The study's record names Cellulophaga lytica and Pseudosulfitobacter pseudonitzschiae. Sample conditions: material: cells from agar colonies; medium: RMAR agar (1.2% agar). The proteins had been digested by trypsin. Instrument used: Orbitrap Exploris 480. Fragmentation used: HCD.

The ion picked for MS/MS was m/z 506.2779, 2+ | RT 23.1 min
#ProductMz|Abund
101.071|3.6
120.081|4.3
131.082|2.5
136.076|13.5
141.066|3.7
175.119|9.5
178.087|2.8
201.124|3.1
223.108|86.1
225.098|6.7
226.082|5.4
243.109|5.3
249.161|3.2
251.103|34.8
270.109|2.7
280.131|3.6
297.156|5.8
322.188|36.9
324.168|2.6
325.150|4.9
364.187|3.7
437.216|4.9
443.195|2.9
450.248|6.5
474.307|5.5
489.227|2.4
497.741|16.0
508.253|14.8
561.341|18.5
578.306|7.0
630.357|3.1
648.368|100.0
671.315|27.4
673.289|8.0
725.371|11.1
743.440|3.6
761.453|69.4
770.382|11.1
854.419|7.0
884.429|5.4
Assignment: SYISSSIVR (99%)
Molecular formula: C44H74N12O15
Calculated mass: 1010.5397 Da
Matched intensity: 62%
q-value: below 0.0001
Source protein: Phosphopantetheine adenylyltransferase (coaD, F0RAK8)
Residues: 123-131
Organism: Cellulophaga lytica
Precursor neutral mass: 1010.541 Da
What each peak is: y6 at 648.368; a2 at 223.108; y7 at 761.453; b2 at 251.103; y5 at 561.341; immonium Y at 136.076; y1 at 175.119; y4 at 474.307; b3 at 364.187; y7-H2O at 743.440; y6-H2O at 630.357; int(IS) at 201.124
Likely interfering peptide: GTEFQFQR (2+, m/z 506.75): y3 at 450.248; y4 at 578.306; y5 at 725.371; y6 at 854.419